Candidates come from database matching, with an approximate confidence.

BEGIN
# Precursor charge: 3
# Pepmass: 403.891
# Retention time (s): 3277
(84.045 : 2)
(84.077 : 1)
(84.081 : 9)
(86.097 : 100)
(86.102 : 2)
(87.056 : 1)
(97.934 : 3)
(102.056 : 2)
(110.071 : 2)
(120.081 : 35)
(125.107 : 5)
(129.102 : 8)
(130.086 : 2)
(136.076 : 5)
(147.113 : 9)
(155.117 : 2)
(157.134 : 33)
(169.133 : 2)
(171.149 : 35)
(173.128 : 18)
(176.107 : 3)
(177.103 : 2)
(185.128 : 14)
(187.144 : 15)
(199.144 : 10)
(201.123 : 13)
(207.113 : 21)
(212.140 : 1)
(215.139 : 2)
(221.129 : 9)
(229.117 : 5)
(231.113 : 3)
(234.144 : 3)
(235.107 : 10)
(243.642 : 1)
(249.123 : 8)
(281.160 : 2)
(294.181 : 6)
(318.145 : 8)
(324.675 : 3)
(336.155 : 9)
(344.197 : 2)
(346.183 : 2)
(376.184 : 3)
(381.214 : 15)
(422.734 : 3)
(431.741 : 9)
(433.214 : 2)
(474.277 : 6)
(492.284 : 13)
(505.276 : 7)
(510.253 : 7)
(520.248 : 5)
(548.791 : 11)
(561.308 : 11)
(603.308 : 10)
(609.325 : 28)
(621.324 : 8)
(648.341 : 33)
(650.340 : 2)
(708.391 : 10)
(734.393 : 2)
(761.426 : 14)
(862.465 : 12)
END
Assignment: LSFTLSSGNRK, high, 99%
Bonds covered: 8 of 10
Source protein: GOLD domain-containing protein (NEMVEDRAFT_v1g185723, A7S4Z3)
Position in protein: 23-33
Measured neutral mass: 1208.651 Da
Termini: one end was not made by the enzyme
Stretches of unproven order: G8-R10
Ions assigned:
y1: 147.113
y4: 474.277
y5: 561.308
y5^2: 281.160
y6: 648.341
y6^2: 324.675
y7: 761.426
y7^2: 381.214
y8: 862.465
y8^2: 431.741
y9^2: 505.276
y10^2: 548.791
b2: 201.123
y1-H2O: 129.102
y1-NH3: 130.086
y8-H2O^2: 422.734
a2: 173.128
internal TL-CO: 187.144
internal SF-CO: 207.113
internal TL: 215.139
internal FT-CO: 221.129
internal FT-H2O: 231.113
internal SF: 235.107
internal FT: 249.123
internal SFT-H2O: 318.145
internal SFT: 336.155
Imm-K-NH3: 84.081
Imm-L/I: 86.097
Imm-N: 87.056
Imm-F: 120.081

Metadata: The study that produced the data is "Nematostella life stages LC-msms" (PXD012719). organism=Nematostella vectensis. Digestion of the proteins employed trypsin. The peptide ions were fragmented by HCD; the mass spectrometer was Q Exactive.